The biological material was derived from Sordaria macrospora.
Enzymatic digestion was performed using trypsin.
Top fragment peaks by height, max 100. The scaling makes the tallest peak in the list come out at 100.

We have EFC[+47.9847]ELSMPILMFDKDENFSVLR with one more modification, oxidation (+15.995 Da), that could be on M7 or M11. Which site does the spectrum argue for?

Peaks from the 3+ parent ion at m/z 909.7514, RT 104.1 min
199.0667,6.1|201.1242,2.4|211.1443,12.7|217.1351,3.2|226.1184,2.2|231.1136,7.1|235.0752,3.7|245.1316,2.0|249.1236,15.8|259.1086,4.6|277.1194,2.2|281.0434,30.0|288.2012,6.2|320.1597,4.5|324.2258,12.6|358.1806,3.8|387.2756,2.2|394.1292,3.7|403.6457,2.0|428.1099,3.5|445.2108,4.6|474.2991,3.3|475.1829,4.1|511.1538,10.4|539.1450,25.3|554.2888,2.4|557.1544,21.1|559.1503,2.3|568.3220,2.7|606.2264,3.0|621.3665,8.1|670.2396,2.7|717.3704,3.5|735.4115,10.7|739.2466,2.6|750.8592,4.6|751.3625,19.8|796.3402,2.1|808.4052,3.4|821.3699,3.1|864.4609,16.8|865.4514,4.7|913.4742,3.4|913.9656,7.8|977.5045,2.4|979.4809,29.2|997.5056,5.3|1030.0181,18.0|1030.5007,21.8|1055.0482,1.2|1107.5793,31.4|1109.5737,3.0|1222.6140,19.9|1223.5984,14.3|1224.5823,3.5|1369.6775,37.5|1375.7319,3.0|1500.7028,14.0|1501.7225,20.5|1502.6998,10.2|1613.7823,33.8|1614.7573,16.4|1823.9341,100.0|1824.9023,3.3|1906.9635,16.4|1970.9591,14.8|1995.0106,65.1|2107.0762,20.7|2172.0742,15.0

The site of modification is M7; the peptide is EFC[+47.9847]ELSM[+15.9949]PILMFDKDENFSVLR. M7, not M11, is consistent with y_12 at 1500.7028, y_13 at 1613.7823 and y_15 at 1823.9341.

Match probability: 90%
Interpreted peaks: 288.2012 (y_2); 387.2756 (y_3); 474.2991 (y_4); 621.3665 (y_5); 735.4115 (y_6); 864.4609 (y_7); 979.4809 (y_8); 1107.5793 (y_9); 554.2888 (y_9^2+); 1222.6140 (y_10); 1369.6775 (y_11); 1500.7028 (y_12); 750.8592 (y_12^2+); 1613.7823 (y_13); 1823.9341 (y_15); 1970.9591 (y_16); 277.1194 (b_2); 428.1099 (b_3); 557.1544 (b_4); 670.2396 (b_5); 1906.9635 (y_16-CH4SO); 2107.0762 (y_18-CH4SO); 259.1086 (b_2-H2O); 539.1450 (b_4-H2O); 739.2466 (b_6-H2O); 249.1236 (a_2); 201.1242 (LS internal); 211.1443 (PI internal); 217.1351 (LM-CO internal); 235.0752 (SM[+15.9949] internal); 245.1316 (LM internal); 281.0434 (C[+47.9847]E internal); 324.2258 (PIL internal); 358.1806 (M[+15.9949]PI internal); 394.1292 (C[+47.9847]EL internal); 445.2108 (LSM[+15.9949]P internal)